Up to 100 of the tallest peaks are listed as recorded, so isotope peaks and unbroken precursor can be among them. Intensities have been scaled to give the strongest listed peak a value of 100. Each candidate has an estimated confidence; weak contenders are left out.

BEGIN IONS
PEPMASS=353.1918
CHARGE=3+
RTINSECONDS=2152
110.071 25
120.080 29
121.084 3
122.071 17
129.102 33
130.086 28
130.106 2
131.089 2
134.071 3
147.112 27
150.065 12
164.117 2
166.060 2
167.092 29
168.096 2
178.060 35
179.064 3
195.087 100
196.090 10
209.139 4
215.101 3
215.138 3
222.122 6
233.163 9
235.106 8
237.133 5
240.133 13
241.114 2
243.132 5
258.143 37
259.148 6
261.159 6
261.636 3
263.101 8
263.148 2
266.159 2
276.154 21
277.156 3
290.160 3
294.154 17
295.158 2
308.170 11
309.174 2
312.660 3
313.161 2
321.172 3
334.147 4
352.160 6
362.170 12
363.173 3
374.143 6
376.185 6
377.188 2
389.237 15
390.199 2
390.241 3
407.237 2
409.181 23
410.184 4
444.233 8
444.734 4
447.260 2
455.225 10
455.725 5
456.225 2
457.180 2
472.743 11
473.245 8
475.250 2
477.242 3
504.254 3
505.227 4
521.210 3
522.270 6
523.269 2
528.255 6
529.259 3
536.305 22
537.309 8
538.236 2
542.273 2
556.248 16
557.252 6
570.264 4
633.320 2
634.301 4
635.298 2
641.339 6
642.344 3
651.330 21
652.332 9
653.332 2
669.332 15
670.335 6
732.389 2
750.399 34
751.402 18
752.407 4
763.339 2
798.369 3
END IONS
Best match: IGHVDFLEK
Estimated probability: 99%
Elemental formula: C49H76N12O14
Mass error: -6.4 ppm
Bond coverage: 8 of 8
Species: Homo sapiens
Precursor neutral mass: 1056.554 Da
Stretches of unproven order: none
Peaks accounted for: y1 (147.112) | y2 (276.154) | y3 (389.237) | y4 (536.305) | y5 (651.330) | y6 (750.399) | y7²⁺ (444.233) | y8²⁺ (472.743) | b3 (308.170) | b4 (407.237) | b5 (522.270) | b5²⁺ (261.636) | b6 (669.332) | y1-H2O (129.102) | y1-NH3 (130.086) | y2-H2O (258.143) | y5-H2O (633.320) | y5-NH3 (634.301) | y6-H2O (732.389) | b3-H2O (290.160) | b5-H2O (504.254) | a6 (641.339) | GH-CO internal (167.092) | GH internal (195.087) | HV-CO internal (209.139) | VD internal (215.101) | LE-CO internal (215.138) | FL-CO internal (233.163) | DF-CO internal (235.106) | HV internal (237.133) | LE internal (243.132) | FL internal (261.159) | DF internal (263.101) | GHV internal (294.154) | HVD internal (352.160) | VDF internal (362.170) | DFL internal (376.185) | FLE internal (390.199) | GHVD internal (409.181) | VDFL internal (475.250) | DFLE internal (505.227) | immonium H (110.071) | immonium F (120.080) | immonium F+i (121.084) | y1-H2O+i (130.106) | y1-NH3+i (131.089) | GH-CO internal+i (168.096) | GH internal+i (196.090) | y2-H2O+i (259.148) | y2+i (277.156) | GHV internal+i (295.158) | b3+i (309.174) | VDF internal+i (363.173) | DFL internal+i (377.188) | y3+i (390.241) | GHVD internal+i (410.184) | y7²⁺+i (444.734) | y8²⁺+i (473.245) | b5+i (523.269) | y4+i (537.309) | a6+i (642.344) | y5+i (652.332) | y5+2i (653.332) | b6+i (670.335) | y6+i (751.402) | y6+2i (752.407)

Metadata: The sample was prepared from Homo sapiens. The method of fragmentation was HCD.